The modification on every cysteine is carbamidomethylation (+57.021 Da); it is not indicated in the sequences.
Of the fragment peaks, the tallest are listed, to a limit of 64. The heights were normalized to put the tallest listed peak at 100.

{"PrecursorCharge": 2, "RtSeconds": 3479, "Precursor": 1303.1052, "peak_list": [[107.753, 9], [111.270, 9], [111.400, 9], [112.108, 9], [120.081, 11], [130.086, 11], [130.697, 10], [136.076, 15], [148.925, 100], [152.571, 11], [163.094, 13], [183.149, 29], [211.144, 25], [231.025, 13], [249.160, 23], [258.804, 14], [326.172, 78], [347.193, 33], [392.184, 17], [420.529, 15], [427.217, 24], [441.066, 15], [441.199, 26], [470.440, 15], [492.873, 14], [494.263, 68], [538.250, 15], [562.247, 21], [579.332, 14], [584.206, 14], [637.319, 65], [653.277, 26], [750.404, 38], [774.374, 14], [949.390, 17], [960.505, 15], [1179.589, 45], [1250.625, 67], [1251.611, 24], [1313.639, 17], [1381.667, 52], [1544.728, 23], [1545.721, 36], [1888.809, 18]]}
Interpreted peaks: 120.081 is imm F | 130.086 is y1-17 | 136.076 is imm Y | 183.149 is int(PL-28) | 211.144 is int(PL) | 249.160 is a2 | 326.172 is int(DPL) | 347.193 is y3 | 392.184 is b3 | 427.217 is int(PLDT) | 441.199 is int(DPLD) | 494.263 is y4 | 637.319 is y5 | 750.404 is y6 | 960.505 is y8-18 | 1179.589 is y10 | 1250.625 is y11 | 1381.667 is y12 | 1544.728 is y13 | 1545.721 is y13 iso1
Matches:
- LYDPLDTENYMASNDLLE[Methyl]FAEK, probability 40%

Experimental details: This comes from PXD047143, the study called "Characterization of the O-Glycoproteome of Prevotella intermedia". The sample originates from Prevotella intermedia ATCC 25611 = DSM 20706. Conditions of this sample: strain: ATCC 25611. Peptides were generated by digestion with trypsin. Acquisition was done on Orbitrap Fusion Lumos.